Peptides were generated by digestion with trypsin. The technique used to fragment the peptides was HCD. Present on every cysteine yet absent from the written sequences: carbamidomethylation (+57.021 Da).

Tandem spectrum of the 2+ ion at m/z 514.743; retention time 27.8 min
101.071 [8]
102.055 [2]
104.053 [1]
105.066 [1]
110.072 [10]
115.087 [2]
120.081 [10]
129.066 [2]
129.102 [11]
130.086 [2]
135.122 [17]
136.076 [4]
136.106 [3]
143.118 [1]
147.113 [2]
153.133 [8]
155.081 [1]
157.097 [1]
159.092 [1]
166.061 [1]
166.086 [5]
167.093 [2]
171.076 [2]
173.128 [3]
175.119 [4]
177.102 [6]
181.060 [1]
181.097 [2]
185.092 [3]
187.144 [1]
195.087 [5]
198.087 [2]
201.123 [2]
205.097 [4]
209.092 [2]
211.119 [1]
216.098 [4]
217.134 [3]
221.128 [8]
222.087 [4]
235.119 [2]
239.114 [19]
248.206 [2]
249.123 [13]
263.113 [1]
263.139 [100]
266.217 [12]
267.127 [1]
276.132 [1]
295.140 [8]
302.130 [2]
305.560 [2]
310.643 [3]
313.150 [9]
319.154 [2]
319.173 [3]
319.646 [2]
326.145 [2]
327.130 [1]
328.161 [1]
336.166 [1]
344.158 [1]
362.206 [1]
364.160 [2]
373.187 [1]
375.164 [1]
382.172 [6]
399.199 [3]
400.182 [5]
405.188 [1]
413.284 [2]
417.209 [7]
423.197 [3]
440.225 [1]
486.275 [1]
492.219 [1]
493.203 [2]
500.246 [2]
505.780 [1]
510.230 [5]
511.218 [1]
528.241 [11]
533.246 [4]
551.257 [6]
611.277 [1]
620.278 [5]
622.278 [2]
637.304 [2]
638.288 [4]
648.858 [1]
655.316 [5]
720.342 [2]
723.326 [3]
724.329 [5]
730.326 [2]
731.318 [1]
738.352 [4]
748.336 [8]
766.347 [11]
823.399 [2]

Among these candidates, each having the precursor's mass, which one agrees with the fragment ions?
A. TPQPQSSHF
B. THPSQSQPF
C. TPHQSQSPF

B fits best.

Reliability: 99%
Fragment assignments:
101.071  immonium Q
110.072  immonium H
120.081  immonium F
157.097  int PS-CO
166.086  y1
185.092  int PS
198.087  int SQ-H2O
211.119  a2
216.098  int SQ
235.119  int HP
239.114  b2
263.139  y2
267.127  b5-H2O^2
276.132  b5^2
295.140  int PSQ-H2O
310.643  b6-H2O^2
313.150  int PSQ
319.646  b6^2
326.145  int QSQ-H2O
336.166  b3
344.158  int QSQ
373.187  y3-H2O
375.164  b7-NH3^2
400.182  int PSQS
405.188  b4-H2O
423.197  b4
528.241  int PSQSQ
533.246  b5-H2O
551.257  b5
620.278  b6-H2O
638.288  b6
738.352  a7
748.336  b7-H2O
766.347  b7